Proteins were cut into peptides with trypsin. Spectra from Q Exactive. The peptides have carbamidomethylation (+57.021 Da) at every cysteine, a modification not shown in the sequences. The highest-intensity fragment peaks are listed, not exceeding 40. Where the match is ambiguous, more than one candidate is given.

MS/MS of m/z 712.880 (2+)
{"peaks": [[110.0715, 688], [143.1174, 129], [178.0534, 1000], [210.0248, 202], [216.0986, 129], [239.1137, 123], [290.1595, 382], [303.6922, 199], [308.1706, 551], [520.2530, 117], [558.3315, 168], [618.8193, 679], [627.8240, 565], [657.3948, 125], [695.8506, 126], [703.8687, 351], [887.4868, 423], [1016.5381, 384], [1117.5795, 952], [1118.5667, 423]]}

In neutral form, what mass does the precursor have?
From (m/z − 1.00728) × 2 we get 1423.745 Da.

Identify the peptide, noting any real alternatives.
GIHTETEVGVVQR
Reliability: very strong, 99%

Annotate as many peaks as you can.
m/z 110.0715: immonium H
m/z 143.1174: a2
m/z 239.1137: internal-HT
m/z 290.1595: b3-H2O
m/z 308.1706: b3
m/z 520.2530: b5-H2O
m/z 558.3315: y5
m/z 618.8193: y11-H2O++
m/z 627.8240: y11++
m/z 657.3948: y6
m/z 703.8687: prec-H2O++
m/z 887.4868: y8
m/z 1016.5381: y9
m/z 1117.5795: y10

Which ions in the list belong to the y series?
y5, y6, y8, y9, y10 and y11.